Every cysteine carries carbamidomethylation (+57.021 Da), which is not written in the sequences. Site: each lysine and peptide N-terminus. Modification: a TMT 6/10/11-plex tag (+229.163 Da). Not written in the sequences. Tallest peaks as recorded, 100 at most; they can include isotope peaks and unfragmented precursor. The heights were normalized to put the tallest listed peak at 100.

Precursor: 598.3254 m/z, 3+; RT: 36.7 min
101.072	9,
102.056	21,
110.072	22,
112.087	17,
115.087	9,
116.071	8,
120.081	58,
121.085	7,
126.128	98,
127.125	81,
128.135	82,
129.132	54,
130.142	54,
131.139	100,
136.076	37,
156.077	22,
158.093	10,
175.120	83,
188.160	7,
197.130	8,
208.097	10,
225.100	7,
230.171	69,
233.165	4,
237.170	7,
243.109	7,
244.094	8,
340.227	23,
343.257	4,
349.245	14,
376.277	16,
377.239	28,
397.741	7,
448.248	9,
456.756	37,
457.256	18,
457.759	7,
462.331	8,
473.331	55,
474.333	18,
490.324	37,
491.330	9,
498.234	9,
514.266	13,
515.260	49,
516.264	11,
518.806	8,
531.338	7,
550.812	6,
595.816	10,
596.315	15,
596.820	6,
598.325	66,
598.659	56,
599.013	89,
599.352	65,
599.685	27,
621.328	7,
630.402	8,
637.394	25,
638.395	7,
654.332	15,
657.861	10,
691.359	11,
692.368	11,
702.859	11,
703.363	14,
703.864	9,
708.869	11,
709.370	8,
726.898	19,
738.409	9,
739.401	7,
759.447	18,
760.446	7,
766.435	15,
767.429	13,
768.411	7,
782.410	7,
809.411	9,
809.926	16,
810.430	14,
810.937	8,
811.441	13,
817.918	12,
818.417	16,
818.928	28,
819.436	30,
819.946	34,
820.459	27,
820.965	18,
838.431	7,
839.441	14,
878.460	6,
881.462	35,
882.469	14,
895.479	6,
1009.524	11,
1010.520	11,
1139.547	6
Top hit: FIFEDQIRPQDR
Match probability: 99%
Runners-up: none in contention
Mods: only the fixed ones
Mass error: +4.1 ppm
Protein match: Band 3 anion transport protein (SLC4A1, P02730)
Protein positions: 139-150
Order not shown by the fragments: I7-R8, P9-D11
Interpreted peaks:
- tag reporter, 131.139
- tag reporter, 126.128
- y1, 175.120
- tag reporter, 128.135
- tag reporter, 127.125
- cleaved tag, 230.171
- p^3+, 598.325
- Imm-F, 120.081
- p^3+ iso1, 598.659
- tag reporter, 130.142
- tag reporter, 129.132
- y4, 515.260
- b2, 490.324
- y7^2+, 456.756
- b5, 881.462
- b1, 377.239
- b3, 637.394
- Imm-E, 102.056
- y7^2+ iso1, 457.256
- Imm-R-NH3, 112.087
- b11^2+, 809.926
- b4, 766.435
- y5-NH3, 654.332
- b11^2+ iso1, 810.430
- a1, 349.245
- b5 iso1, 882.469
- b11^2+ iso3, 811.441
- y8^2+, 514.266
- b6 iso1, 1010.520
- b6, 1009.524
- y11^2+, 708.869
- y4 iso1, 516.264
- y1-NH3, 158.093
- b2 iso1, 491.330
- y4-NH3, 498.234
- Imm-Q, 101.072
- y11^2+ iso1, 709.370
- b11^2+ iso2, 810.937
- a2, 462.331
- Imm-F iso1, 121.085
- b3 iso1, 638.395
- y7^2+ iso2, 457.759
- y9-NH3, 1139.547
- y7-NH3, 895.479

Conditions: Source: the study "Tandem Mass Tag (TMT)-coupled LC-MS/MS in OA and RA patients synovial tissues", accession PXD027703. The sample was taken from Homo sapiens. Quantitative proteomics comparing synovial tissue from rheumatoid arthritis and osteoarthritis patients undergoing joint replacement. Patient samples were pooled into three groups per disease, TMT-labelled, combined into one multiplex and fractionated by high pH reversed phase; each run is one fraction of the mixed sample. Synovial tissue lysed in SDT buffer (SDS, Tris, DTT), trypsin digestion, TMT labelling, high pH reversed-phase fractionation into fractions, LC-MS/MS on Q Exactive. Experimental condition: run type: fraction series; material: synovial tissue; mixed groups: rheumatoid arthritis pools and osteoarthritis pools; extract: high pH reversed-phase peptide fraction. Protease: trypsin. Tandem mass spectra were obtained on Q Exactive by means of HCD fragmentation.